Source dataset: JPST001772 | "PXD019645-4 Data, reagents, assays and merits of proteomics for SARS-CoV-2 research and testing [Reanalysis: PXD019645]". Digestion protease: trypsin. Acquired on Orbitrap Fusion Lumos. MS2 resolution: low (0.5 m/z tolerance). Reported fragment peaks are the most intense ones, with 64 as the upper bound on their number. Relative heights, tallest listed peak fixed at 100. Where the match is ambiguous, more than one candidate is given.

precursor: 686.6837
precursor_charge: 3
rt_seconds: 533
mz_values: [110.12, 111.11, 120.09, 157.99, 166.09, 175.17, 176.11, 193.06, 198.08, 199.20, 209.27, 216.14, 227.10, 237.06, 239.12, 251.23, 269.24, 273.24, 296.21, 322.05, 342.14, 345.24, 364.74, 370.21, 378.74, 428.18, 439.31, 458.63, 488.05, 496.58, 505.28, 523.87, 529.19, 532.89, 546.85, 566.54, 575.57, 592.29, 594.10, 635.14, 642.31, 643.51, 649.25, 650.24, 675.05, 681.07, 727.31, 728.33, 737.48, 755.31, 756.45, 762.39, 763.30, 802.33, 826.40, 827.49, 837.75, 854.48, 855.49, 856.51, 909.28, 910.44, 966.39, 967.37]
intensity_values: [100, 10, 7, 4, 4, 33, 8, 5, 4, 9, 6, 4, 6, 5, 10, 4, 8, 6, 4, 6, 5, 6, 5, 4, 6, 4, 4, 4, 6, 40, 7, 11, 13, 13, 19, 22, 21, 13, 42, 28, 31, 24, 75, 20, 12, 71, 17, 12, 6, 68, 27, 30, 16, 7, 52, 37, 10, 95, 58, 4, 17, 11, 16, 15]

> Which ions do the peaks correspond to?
{"y(1)": 175.17, "y(4)": 505.28, "y(5)": 592.29, "y(6)": 649.25, "y(7)": 762.39, "y(8)": 909.28, "y(9)": 966.39, "b(5)": 529.19, "b(6)": 642.31, "b(7)": 755.31, "b(8)": 854.48, "b(9)^2+": 496.58, "b(10)^2+": 546.85, "b(11)^2+": 575.57, "y(1)-NH3": 157.99, "H immonium": 110.12, "F immonium": 120.09, "y(6) 13C": 650.24, "b(7) 13C": 756.45, "y(7) 13C": 763.30, "b(8) 13C": 855.49, "y(8) 13C": 910.44}

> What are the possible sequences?
ERGGELLVHTGFLGSSQDR [0.99]

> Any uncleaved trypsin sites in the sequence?
Cleavage was missed after R2, for a total of 1.

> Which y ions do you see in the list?
y1, y4, y5, y6, y7, y8 and y9.

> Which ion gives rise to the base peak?
The ion observed at m/z 110.12 is H immonium. It represents the immonium ion of histidine.

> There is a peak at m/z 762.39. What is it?
m/z 762.39, ion y(7), the last 7 residues (LGSSQDR), charge 1+.